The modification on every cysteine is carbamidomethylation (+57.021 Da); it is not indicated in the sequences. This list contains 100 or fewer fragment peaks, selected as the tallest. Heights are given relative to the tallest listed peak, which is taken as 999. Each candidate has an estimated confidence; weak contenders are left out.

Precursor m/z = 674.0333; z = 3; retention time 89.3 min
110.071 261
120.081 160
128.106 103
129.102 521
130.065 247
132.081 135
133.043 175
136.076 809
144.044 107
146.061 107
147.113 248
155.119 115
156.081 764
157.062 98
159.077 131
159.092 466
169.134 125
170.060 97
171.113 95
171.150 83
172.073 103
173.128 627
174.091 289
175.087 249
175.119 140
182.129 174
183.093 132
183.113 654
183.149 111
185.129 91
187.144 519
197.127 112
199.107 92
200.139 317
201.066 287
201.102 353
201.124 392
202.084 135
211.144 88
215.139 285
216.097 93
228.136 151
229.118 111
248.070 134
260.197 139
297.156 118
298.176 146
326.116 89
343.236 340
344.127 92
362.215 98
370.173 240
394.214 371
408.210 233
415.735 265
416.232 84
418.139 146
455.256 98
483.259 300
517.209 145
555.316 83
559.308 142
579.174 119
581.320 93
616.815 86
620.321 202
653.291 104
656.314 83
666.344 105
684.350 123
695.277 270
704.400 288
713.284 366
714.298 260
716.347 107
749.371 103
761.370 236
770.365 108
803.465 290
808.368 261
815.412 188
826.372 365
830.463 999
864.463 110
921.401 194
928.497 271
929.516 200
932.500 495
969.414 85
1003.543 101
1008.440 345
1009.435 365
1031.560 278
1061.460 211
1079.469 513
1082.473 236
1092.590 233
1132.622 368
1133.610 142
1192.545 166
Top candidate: [Acetyl]-MKPLM[Oxidation]GVIYVPLTDKEK
Assignment confidence: 0.65
Competing matches: [Acetyl]-M[Oxidation]KPLMGVIYVPLTDKEK (0.10)
Same sequence; the site is what is uncertain.
Fragment annotation, taking the likeliest candidate:
* 129.102 = y1-H2O
* 130.065 = y2-NH3^2+
* 136.076 = imm(Y)
* 146.061 = a1
* 147.113 = y1
* 408.210 = b7^2+
* 415.735 = y7^2+
* 620.321 = y5
* 716.347 = b6
* 815.412 = b7
* 830.463 = y7
* 864.463 = b15-NH3^2+
* 928.497 = b8
* 929.516 = y8
* 1092.590 = y9

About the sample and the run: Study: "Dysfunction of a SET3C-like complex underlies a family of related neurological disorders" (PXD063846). The sample was taken from Mus musculus. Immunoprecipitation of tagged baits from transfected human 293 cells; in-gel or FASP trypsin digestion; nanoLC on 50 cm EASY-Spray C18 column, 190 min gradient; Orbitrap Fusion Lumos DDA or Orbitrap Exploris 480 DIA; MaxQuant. Digestion enzyme: trypsin. Fragmentation type: HCD.